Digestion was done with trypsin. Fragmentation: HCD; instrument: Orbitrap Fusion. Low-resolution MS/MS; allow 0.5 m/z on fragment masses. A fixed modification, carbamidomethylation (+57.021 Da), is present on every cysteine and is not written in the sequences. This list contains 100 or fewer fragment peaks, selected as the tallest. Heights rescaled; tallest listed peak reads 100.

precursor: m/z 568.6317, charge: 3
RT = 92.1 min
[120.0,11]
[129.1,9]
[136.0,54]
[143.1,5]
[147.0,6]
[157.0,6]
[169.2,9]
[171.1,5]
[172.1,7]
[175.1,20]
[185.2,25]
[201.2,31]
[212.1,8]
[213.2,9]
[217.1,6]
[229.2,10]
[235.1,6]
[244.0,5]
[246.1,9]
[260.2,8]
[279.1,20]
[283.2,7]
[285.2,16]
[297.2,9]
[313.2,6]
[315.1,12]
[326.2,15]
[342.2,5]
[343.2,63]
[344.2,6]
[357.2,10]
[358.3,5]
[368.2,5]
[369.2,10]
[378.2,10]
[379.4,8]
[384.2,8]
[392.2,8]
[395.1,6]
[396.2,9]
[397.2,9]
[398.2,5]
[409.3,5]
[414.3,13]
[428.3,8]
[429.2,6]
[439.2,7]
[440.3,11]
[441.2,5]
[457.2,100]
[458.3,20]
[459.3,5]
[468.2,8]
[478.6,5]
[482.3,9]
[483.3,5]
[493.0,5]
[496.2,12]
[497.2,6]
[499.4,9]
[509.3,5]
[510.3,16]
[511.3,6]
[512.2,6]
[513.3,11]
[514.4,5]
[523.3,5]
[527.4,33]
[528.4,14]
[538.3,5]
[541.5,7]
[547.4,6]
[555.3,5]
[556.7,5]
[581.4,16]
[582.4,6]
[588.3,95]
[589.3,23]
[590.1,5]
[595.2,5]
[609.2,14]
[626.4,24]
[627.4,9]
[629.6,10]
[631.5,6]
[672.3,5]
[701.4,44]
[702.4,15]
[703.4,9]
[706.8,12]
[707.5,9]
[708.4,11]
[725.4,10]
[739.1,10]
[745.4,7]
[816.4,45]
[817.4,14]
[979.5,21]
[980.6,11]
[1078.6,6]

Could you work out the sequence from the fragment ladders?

Neutral mass 1702.873 Da (precursor m/z 568.6317, 3+).

y ladder from the C-terminus, baseline water + proton = 19.018:
y1 175.1: +156.1 = R
y2 246.1: +71.0 = A
y3 343.2: +97.1 = P
y4 457.2: +114.0 = N
y5 588.3: +131.1 = M
y6 701.4: +113.1 = L/I
y7 816.4: +115.0 = D
y8 979.5: +163.1 = Y
y9 1078.6: +99.1 = V
From the last y ion up to MH+: 625.3 = unidentified residues

b series from the N-terminal end, starting value H+ (1.007):
b2 213.2: +212.2 = a gap that fits D + P, or L/I + V (order open)
b3 342.2: +129.0 = E
b5 527.4: +185.2 = a gap that fits A + N, or G + K/Q (order open)
b6 626.4: +99.0 = V
b7 725.4: +99.0 = V

Partial sequence: [gap 212.2]E[gap 185.2]VVYDLMNPAR. Any L could be I.

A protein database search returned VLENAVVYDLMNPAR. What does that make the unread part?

212.2 Da is VL, whose residues add up to 212.152.
185.2 Da is NA, whose residues add up to 185.080.
Whole peptide: calculated 1702.871 Da, measured 1702.873.

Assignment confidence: secure
Peak identities:
175.1	y1
246.1	y2
343.2	y3
457.2	y4
588.3	y5
701.4	y6
816.4	y7
979.5	y8
1078.6	y9
213.2	b2
342.2	b3
527.4	b5
626.4	b6
725.4	b7
326.2	y3-NH3
440.3	y4-NH3
509.3	b5-H2O
510.3	b5-NH3
185.2	a2
428.3	a4
136.0	Y immonium
458.3	y4 M+1
511.3	b5-NH3 M+1
528.4	b5 M+1
627.4	b6 M+1
702.4	y6 M+1
817.4	y7 M+1
980.6	y8 M+1